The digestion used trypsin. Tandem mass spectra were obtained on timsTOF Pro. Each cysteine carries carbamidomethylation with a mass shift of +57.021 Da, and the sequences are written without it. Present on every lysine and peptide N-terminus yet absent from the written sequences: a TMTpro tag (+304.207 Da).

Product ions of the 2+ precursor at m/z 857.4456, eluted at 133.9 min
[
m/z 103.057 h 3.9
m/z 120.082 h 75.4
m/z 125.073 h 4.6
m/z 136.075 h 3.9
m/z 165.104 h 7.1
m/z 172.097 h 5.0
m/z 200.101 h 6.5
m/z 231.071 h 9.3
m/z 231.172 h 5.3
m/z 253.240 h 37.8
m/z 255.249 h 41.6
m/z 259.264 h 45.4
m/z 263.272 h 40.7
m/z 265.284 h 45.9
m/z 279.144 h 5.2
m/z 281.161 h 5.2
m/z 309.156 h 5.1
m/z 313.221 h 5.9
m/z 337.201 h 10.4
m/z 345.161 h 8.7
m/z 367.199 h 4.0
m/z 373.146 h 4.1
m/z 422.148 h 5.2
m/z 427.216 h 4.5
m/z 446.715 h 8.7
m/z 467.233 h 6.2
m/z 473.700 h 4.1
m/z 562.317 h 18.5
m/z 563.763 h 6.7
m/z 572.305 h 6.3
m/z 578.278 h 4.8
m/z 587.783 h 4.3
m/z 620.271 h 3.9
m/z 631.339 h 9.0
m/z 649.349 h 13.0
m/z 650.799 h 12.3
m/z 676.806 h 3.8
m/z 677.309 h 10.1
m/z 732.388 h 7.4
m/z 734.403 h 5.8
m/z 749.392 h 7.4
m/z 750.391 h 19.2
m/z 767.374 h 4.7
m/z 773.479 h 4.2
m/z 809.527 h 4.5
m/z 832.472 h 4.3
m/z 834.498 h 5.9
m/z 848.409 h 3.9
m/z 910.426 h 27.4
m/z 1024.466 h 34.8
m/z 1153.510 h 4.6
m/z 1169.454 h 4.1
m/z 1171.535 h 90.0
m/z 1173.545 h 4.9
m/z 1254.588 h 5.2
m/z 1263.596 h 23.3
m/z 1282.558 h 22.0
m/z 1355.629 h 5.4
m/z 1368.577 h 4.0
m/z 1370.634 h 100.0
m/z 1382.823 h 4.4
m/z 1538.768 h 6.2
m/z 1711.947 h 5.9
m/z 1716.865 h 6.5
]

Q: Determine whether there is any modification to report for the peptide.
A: None to report.

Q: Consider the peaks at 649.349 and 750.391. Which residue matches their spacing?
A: The gap is 101.042, which matches threonine (T), residue mass 101.048.

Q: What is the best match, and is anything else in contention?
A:
1. EQSTCNFQAIVI, secure, 99%

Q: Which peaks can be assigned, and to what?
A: 1370.634: b(9), 1171.535: b(7), 120.082: imm. F, 1024.466: b(6), 910.426: b(5), 1263.596: y(11)-17, 1282.558: b(8)-17, 750.391: b(4), 562.317: b(2), 649.349: b(3), 631.339: b(3)-18, 732.388: b(4)-18, 200.101: int QA, 231.172: y(2), 422.148: int CNF

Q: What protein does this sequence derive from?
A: Structural maintenance of chromosomes protein (Smc1a, G3H7U2), residues 1176 to 1187; it is shared, with other genes numbering 1.

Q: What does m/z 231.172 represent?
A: Peak m/z 231.172 -> y(2): the last 2 residues (VI), charge 1+.